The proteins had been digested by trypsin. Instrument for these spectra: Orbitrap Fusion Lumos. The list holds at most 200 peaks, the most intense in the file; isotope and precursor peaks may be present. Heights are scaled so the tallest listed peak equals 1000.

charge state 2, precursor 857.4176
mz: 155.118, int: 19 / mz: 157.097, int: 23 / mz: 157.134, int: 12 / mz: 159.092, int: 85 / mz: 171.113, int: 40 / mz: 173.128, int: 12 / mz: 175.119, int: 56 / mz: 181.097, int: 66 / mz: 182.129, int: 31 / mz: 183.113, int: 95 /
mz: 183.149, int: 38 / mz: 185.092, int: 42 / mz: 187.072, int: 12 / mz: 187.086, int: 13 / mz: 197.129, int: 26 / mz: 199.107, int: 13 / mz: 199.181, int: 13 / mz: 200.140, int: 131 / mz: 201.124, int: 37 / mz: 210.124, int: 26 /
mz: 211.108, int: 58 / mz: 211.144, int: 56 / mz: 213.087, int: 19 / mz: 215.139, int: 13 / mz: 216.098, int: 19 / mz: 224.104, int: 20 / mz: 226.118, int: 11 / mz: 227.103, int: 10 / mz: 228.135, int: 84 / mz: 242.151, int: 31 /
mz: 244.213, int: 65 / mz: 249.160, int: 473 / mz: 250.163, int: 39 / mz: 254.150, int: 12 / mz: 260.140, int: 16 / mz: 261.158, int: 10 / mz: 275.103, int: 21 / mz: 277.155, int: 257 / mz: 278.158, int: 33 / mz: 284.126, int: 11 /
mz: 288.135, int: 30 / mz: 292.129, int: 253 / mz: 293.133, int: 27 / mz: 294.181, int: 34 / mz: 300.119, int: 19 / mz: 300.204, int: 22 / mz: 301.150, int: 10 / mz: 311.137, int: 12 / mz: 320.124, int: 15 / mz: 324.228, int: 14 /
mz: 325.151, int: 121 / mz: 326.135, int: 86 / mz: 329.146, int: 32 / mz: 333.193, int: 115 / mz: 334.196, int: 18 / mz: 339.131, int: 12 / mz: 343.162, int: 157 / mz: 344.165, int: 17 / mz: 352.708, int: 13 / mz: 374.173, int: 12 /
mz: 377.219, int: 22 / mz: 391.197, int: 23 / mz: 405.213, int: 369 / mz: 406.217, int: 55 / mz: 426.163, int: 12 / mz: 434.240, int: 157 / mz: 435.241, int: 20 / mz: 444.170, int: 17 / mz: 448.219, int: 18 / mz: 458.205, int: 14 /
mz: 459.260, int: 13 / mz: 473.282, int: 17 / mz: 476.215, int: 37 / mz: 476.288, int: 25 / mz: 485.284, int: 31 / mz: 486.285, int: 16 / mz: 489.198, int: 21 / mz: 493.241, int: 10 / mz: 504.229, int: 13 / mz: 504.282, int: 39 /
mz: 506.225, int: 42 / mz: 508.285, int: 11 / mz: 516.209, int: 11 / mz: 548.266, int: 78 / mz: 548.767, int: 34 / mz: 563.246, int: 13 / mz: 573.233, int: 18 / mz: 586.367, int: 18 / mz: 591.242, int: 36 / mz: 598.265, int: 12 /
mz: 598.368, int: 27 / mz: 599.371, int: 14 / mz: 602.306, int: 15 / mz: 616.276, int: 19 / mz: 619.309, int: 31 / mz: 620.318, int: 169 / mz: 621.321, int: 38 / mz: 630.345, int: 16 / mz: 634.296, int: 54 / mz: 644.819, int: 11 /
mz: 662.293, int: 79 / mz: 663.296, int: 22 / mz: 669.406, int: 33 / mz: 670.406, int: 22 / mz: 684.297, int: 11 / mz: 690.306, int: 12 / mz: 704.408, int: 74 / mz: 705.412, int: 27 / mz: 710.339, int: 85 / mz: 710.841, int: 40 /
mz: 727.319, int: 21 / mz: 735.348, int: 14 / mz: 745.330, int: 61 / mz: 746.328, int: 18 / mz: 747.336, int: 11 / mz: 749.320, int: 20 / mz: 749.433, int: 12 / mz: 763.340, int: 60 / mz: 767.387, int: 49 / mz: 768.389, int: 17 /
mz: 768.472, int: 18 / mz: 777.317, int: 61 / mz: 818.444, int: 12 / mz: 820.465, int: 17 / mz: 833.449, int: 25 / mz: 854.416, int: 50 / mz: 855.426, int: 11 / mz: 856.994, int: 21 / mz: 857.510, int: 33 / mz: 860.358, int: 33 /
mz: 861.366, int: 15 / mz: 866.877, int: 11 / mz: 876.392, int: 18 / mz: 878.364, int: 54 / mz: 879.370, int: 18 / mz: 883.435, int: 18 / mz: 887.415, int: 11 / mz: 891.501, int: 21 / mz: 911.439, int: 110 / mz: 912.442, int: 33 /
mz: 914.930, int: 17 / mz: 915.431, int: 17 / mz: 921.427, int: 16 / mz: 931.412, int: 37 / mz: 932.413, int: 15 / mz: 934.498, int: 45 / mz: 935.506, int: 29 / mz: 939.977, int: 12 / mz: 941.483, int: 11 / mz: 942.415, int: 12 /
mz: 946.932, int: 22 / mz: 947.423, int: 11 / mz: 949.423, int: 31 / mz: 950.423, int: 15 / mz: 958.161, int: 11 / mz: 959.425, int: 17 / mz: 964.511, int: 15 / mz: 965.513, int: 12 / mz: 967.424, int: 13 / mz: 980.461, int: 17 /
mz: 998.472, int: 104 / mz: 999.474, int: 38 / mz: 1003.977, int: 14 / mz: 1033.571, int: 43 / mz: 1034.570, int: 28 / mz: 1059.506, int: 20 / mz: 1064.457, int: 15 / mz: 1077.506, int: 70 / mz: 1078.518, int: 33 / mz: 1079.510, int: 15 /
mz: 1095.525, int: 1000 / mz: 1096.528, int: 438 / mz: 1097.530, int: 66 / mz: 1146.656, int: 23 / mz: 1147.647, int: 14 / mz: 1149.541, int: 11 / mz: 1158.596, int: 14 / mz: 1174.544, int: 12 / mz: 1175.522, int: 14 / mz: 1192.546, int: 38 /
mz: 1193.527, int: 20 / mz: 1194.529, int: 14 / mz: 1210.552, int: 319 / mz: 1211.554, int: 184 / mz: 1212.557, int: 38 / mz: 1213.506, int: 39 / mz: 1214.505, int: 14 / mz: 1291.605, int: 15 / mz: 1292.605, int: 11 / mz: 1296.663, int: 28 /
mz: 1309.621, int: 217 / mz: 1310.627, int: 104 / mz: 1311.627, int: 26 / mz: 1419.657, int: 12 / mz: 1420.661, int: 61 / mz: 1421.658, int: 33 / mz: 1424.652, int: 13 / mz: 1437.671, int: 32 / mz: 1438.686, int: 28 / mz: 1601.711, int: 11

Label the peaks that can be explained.
| m/z | ion |
|---|---|
| 1095.525 | y9 |
| 249.160 | a2 |
| 1096.528 | y9 13C |
| 405.213 | b3 |
| 1210.552 | y10 |
| 277.155 | b2 |
| 292.129 | internal YQ |
| 1309.621 | y11 |
| 1211.554 | y10 13C |
| 620.318 | y4 |
| 343.162 | internal QVD |
| 434.240 | y3 |
| 200.140 | internal QV-CO |
| 333.193 | y2 |
| 911.439 | y7 |
| 998.472 | y8 |
| 1310.627 | y11 13C |
| 710.339 | y12-H2O²⁺ |
| 159.092 | W immonium |
| 228.135 | internal QV |
| 662.293 | internal PSGSFW |
| 548.266 | y9²⁺ |
| 1097.530 | y9 13C2 |
| 1420.661 | y12-NH3 |
| 406.217 | b3 13C |
| 854.416 | y6 |
| 767.387 | y5 |
| 185.092 | internal PS |
| 506.225 | internal YQVD |
| 710.841 | y12-H2O²⁺ 13C |
| 250.163 | a2 13C |
| 504.282 | b4 |
| 999.474 | y8 13C |
| 1192.546 | y10-H2O |
| 621.321 | y4 13C |
| 1212.557 | y10 13C2 |
| 476.215 | internal PSGSF |
| 548.767 | y9²⁺ 13C |
| 912.442 | y7 13C |
| 278.158 | b2 13C |
| 1421.658 | y12-NH3 13C |
| 329.146 | internal PSGS |
| 1437.671 | y12 |
| 619.309 | b5 |
| 288.135 | internal WT |
| 1438.686 | y12 13C |
| 293.133 | internal YQ 13C |
| 1311.627 | y11 13C2 |
| 476.288 | a4 |
| 157.097 | internal PS-CO |
| 391.197 | internal YQV |
| 377.219 | a3 |
| 663.296 | internal PSGSFW 13C |
| 435.241 | y3 13C |
| 1193.527 | y10-NH3 |
| 213.087 | internal DP |
| 300.119 | internal DPS |
| 334.196 | y2 13C |
| 768.389 | y5 13C |
| 344.165 | internal QVD 13C |
| 980.461 | y8-H2O |
| 260.140 | internal WT-CO |
| 1291.605 | y11-H2O |
| 602.306 | y4-H2O |
| 1194.529 | y10-NH3 13C |
| 1419.657 | y12-H2O |
| 1292.605 | y11-H2O 13C |
| 855.426 | y6 13C |

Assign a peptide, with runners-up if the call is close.
LYQVDPSGSFWTWK
Estimated confidence: 99%

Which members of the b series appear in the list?
b2, b3, b4 and b5.